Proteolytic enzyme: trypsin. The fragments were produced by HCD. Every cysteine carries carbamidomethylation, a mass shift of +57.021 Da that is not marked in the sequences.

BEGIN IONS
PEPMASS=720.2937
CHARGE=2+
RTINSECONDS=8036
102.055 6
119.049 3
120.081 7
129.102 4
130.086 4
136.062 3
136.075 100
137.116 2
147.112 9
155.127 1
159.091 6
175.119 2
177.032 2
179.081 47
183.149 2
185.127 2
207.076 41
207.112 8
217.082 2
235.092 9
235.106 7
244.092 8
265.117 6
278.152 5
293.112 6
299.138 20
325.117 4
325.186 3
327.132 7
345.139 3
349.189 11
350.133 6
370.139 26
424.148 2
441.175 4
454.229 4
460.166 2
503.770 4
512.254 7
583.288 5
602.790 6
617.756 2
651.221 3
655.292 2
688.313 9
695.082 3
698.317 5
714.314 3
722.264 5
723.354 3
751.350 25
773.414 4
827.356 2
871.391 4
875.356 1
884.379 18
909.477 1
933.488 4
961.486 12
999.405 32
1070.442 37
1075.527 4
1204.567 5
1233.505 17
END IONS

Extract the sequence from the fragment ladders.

The precursor ion (m/z 720.2937, charge 2+) has a neutral mass of 1438.573 Da.

y series, C-terminal end first, starting from the mass of water plus a proton (19.018):
y1 147.112: +128.094 = K
y2 278.152: +131.040 = M
y3 349.189: +71.037 = A
y4 512.254: +163.065 = Y
y5 583.288: +71.034 = A
y6 698.317: +115.029 = D
y7 827.356: +129.039 = E
y8 884.379: +57.023 = G
y9 999.405: +115.026 = D
y10 1070.442: +71.037 = A
y11 1233.505: +163.063 = Y
From the end of the y ladder to the whole peptide (MH+): 206.08 = Y with the terminal +43.01

b series, reading in from the N-terminus, initial value a proton (1.007):
b1 207.076: +206.069 = Y with the terminal +43.01
b2 370.139: +163.063 = Y
b3 441.175: +71.036 = A

For the matched peptide, (carb)-YYADGEDAYAMK, the calculated mass is 1438.571 Da.

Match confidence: confident, 99%
Peak labels: 147.112 = y1 +K | 278.152 = y2 +M | 349.189 = y3 +A | 512.254 = y4 +Y | 583.288 = y5 +A | 698.317 = y6 +D | 827.356 = y7 +E | 884.379 = y8 +G | 999.405 = y9 +D | 1070.442 = y10 +A | 1233.505 = y11 +Y | 207.076 = b1 +(carb)-Y | 370.139 = b2 +Y | 441.175 = b3 +A | 129.102 = y1-H2O | 130.086 = y1-NH3 | 179.081 = a1 | 207.112 = int(YA-CO) | 235.106 = int(YA) | 244.092 = int(ADG) | 350.133 = int(YAD) | 102.055 = imm E | 136.075 = imm Y